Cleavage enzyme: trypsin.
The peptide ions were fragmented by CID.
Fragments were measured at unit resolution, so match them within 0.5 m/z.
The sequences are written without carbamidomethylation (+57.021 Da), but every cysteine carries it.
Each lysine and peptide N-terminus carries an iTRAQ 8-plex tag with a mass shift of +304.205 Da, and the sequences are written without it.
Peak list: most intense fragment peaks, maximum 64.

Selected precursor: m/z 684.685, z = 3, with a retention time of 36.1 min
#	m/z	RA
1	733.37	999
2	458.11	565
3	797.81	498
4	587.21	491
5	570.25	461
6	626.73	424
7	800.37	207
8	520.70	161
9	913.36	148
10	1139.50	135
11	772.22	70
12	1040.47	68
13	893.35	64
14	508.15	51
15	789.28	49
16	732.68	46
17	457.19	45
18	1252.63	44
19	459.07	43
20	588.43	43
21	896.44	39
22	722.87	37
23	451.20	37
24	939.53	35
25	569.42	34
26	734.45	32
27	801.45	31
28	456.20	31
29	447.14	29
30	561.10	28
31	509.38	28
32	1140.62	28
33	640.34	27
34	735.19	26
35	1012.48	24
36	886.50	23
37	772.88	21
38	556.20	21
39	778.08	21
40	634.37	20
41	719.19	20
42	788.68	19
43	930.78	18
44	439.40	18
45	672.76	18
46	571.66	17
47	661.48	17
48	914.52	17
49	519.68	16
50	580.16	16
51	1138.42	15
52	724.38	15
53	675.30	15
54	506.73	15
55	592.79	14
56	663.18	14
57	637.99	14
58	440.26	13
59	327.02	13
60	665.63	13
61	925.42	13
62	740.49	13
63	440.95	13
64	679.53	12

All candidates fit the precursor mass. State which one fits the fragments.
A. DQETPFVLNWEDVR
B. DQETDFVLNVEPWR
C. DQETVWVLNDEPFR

B, which is DQETDFVLNVEPWR. b and y ions matched in the spectrum: 2 for A, 14 for B and 4 for C.

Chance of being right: 0.99
Annotated peaks:
b10^2 733.37
y3 458.11
b11^2 797.81
y4 587.21
b7^2 570.25
b8^2 626.73
y6 800.37
b6^2 520.70
y7 913.36
b7 1139.50
b6 1040.47
b5 893.35
y7^2 457.19
b8 1252.63
y3 iso1 459.07
y7-NH3 896.44
b13^2 939.53
y6 iso1 801.45
b7 iso1 1140.62
y8 1012.48
y7 iso1 914.52